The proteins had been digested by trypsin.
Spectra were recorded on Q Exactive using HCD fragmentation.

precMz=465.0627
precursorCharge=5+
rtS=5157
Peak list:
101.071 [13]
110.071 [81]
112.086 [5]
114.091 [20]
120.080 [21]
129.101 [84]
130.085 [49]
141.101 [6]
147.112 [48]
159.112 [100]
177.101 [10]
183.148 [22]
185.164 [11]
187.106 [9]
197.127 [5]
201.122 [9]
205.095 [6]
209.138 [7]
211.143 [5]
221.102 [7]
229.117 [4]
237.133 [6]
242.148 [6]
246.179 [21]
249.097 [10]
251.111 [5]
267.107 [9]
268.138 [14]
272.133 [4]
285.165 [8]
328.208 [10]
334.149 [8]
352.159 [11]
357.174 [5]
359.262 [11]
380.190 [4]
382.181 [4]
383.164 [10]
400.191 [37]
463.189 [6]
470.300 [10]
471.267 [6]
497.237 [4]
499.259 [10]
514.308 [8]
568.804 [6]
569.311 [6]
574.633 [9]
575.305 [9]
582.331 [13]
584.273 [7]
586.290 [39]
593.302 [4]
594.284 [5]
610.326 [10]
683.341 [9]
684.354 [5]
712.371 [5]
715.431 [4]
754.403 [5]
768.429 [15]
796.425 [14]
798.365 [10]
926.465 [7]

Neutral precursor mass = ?
The m/z less the proton mass (1.00728), all multiplied by 5, is 2320.277 Da.

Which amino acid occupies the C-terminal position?
The residue is lysine (K).

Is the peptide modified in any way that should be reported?
The answer is no.

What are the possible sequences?
* SVQRDPIKGFLEHVDLQLVK | 99%

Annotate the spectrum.
101.071 → Q immonium
110.071 → H immonium
112.086 → R-NH3 immonium
120.080 → F immonium
129.101 → y1-H2O
130.085 → y1-NH3
147.112 → y1
159.112 → a2
177.101 → GF-CO internal
183.148 → PI-CO internal
187.106 → b2
201.122 → DL-CO internal
205.095 → GF internal
209.138 → HV-CO internal
211.143 → PI internal
229.117 → DL internal
237.133 → HV internal
242.148 → LQ internal
246.179 → y2
249.097 → EH-H2O internal
267.107 → EH internal
272.133 → RD internal
285.165 → QR internal
352.159 → HVD internal
357.174 → DLQ internal
359.262 → y3
380.190 → LEH internal
400.191 → QRD internal
471.267 → b4
499.259 → VQRD internal
574.633 → b15^3+
586.290 → b5
683.341 → b6
715.431 → y6
754.403 → b13^2+
768.429 → a7
796.425 → b7